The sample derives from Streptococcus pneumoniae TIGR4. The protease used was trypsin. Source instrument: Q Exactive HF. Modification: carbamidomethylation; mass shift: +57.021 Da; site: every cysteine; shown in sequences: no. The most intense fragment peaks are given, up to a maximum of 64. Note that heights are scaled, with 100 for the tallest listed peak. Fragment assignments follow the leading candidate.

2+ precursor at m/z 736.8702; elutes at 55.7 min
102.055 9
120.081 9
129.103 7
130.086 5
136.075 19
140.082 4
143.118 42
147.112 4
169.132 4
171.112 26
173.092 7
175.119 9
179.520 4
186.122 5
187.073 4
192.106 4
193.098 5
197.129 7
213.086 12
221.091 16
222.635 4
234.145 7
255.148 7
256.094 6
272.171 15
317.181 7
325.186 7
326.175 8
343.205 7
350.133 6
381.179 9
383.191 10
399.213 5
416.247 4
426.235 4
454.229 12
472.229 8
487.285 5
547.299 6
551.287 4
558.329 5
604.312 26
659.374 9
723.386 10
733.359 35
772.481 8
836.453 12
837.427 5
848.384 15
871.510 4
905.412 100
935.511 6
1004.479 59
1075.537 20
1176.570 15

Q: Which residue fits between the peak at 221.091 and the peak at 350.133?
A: The gap amounts to 129.042; the matching residue is glutamate (E) at residue mass 129.043.

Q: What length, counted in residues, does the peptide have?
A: 14 amino acid residues.

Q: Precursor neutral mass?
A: 1471.726 Da, found by subtracting 1.00728 from the m/z and multiplying the difference by 2.

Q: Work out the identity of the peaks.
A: y1 +K at 147.112, y2 +S at 234.145, y3 +M[Oxidation] at 381.179, y5 +AV at 551.287, y8 +LTA at 836.453, y9 +V at 935.511, b2 +YG at 221.091, b3 +E at 350.133, y1-H2O at 129.103, y1-NH3 at 130.086, y3-CH4SO at 317.181, y4-CH4SO at 416.247, y5-CH4SO at 487.285, y6-H2O at 604.312, y7-CH4SO at 659.374, a2 at 193.098, Imm-E at 102.055, Imm-Y at 136.075

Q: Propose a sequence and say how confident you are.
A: YGESTVLTAAVM[Oxidation]SK - 0.99

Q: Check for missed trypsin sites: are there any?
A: Zero.

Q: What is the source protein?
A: Polyribonucleotide nucleotidyltransferase (pnp, Q97S28), residues 34 to 47.

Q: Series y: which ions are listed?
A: y1, y2, y3, y5, y8 and y9.